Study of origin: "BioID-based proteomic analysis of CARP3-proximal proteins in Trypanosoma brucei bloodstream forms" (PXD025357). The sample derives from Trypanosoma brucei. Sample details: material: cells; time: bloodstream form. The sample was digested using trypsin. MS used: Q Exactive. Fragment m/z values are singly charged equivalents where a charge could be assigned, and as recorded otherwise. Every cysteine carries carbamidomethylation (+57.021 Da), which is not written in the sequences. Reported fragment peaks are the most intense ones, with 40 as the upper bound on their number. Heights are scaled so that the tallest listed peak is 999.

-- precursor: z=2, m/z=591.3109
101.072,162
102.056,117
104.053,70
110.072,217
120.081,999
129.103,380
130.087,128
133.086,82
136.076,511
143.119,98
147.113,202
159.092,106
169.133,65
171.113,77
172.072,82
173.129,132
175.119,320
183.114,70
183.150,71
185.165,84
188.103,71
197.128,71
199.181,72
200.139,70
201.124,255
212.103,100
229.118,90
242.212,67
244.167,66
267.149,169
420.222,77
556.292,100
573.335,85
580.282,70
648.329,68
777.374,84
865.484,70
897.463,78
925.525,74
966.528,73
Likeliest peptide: FFQVEVLDGK - weak, 60%
Neutral mass: 1180.607 Da
Peak labels: 147.113 = y1 | 129.103 = y1-H2O | 130.087 = y1-NH3 | 267.149 = a2 | 101.072 = Imm-Q | 102.056 = Imm-E | 120.081 = Imm-F